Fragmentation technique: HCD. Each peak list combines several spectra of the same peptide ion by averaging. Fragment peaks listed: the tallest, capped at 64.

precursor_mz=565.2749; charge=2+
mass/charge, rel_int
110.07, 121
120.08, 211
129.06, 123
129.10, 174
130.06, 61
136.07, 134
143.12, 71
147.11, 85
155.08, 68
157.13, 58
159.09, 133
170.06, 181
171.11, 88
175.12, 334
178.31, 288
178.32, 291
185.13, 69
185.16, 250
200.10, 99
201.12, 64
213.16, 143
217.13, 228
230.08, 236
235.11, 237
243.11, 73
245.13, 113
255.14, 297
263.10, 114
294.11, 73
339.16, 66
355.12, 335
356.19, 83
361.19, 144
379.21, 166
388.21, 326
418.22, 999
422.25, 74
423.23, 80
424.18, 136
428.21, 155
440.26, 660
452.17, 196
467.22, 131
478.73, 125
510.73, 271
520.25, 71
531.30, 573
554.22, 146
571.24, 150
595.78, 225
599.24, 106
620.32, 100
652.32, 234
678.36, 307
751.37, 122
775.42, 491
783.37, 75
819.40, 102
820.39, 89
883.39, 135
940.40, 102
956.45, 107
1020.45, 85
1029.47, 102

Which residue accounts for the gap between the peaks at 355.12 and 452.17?
The residue matching the gap of 97.05 is proline (P), residue mass 97.05.

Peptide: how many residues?
The peptide has 9 residues.

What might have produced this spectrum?
E[Glu->pyro-Glu]ENPFLGWR - confident

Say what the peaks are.
y1 175.12
y2 361.19
y3 418.22
y4 531.30
y5 678.36
y6 775.42
y6^2+ 388.21
b3 355.12
b4 452.17
b5 599.24
a4 424.18
a5 571.24
imm(F) 120.08
imm(W) 159.09

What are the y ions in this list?
y1, y2, y3, y4, y5 and y6.

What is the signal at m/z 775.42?
The signal at m/z 775.42 is annotated y6: the last 6 residues (PFLGWR), charge 1+.

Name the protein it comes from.
Phosphoenolpyruvate-protein phosphotransferase (ptsI, P08839), residues 350 to 358.

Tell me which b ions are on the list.
b3, b4 and b5.